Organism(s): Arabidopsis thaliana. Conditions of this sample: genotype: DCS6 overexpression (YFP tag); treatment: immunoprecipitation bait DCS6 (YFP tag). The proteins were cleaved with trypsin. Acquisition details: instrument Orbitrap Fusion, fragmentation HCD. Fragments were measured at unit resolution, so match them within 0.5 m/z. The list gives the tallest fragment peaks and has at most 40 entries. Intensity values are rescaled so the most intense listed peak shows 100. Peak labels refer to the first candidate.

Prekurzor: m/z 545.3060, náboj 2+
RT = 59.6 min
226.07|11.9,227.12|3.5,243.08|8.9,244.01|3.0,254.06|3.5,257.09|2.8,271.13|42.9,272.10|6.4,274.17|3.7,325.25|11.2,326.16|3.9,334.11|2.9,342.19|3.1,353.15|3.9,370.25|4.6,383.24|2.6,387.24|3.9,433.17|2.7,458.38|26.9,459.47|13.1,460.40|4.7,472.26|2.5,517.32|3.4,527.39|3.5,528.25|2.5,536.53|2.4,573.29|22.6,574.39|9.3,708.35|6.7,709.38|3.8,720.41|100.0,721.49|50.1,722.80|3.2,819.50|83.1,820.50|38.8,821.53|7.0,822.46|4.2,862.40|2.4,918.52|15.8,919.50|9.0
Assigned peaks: 274.17 -> y2, 387.24 -> y3, 458.38 -> y4, 573.29 -> y5, 720.41 -> y6, 819.50 -> y7, 918.52 -> y8, 271.13 -> b3, 517.32 -> b5, 257.09 -> y2-NH3, 254.06 -> b3-NH3, 353.15 -> b4-NH3, 243.08 -> a3, 342.19 -> a4, 574.39 -> y5 13C, 721.49 -> y6 13C, 820.50 -> y7 13C, 919.50 -> y8 13C
Likeliest peptide: GNVVFDAIVR
Estimated confidence: 0.99
PTMs: none
Elemental formula: C49H80N14O14
Error: -0.4 ppm
Intensity explained: 80%
Backbone bonds with an ion: 7 of 9